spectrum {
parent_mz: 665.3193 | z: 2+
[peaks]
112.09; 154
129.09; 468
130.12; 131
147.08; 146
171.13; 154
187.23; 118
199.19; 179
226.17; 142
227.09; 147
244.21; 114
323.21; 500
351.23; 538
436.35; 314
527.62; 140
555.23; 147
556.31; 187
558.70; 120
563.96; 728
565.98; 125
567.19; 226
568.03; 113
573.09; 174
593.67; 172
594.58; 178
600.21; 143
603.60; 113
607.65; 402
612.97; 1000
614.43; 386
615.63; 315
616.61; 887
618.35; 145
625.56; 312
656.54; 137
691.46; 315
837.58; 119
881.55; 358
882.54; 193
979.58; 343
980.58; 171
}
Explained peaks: none
Assignment: no reliable match

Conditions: The sample was taken from Homo sapiens. Experimental condition: material: fresh frozen brain tissue; clinical group: normal brain. The experiment used Orbitrap Fusion Lumos as its mass spectrometer. Expect fragment mass errors of up to 0.5 m/z.